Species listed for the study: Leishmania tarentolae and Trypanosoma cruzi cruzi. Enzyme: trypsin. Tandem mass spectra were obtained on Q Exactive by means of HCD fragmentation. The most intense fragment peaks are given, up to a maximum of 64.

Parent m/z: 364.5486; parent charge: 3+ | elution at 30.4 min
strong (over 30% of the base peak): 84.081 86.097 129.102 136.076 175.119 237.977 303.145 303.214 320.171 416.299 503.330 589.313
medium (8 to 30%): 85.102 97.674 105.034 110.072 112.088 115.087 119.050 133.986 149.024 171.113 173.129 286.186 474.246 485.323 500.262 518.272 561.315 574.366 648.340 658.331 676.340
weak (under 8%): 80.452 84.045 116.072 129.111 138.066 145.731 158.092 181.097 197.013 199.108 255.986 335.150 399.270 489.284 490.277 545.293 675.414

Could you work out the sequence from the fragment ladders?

The precursor ion at m/z 364.5486 carries charge 3+, so its neutral mass is 1090.624 Da.

With water plus a proton (19.018) as the starting point, the y ladder from the C-terminus reads:
y1 175.119: +156.101 = R
y2 303.214: +128.095 = K
y3 416.299: +113.085 = L/I
y4 503.330: +87.031 = S
y5 574.366: +71.036 = A
y6 675.414: +101.048 = T
What remains between the final y ion and the whole peptide (MH+)? 416.22 = a gap that this step does not resolve

b ions, from the N-terminus, starting at a proton (1.007):
b2 320.171: +319.164 = a gap consistent with R + Y
b4 518.272: +198.101 = a gap consistent with P + T
b5 589.313: +71.041 = A
b6 676.340: +87.027 = S
Whole peptide (MH+, less water) minus the last b ion: 397.28 = a gap that this step does not resolve

Across the two ladders, b 320.171 to the complement of y 675.414: 97.05 = P

From these steps alone: <319.164>PTASLKR. Leu and Ile weigh the same, so both are written L.

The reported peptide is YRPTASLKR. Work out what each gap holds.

319.164: YR, 319.164 by calculation
Its calculated mass is 1090.625 Da, and the precursor gives 1090.624.

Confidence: almost certain
What each peak is: y1 (175.12) | y2 (303.21) | y3 (416.30) | y4 (503.33) | y5 (574.37) | y6 (675.41) | b2 (320.17) | b4 (518.27) | b5 (589.31) | b6 (676.34) | y1-NH3 (158.09) | y2-NH3 (286.19) | y3-NH3 (399.27) | y4-H2O (485.32) | b2-NH3 (303.15) | b4-H2O (500.26) | b6-H2O (658.33) | a4 (490.28) | a5 (561.32) | PT-CO internal (171.11) | PT-H2O internal (181.10) | PT internal (199.11) | Imm-K-NH3 (84.08) | Imm-L/I (86.10) | Imm-R-NH3 (112.09) | Imm-Y (136.08)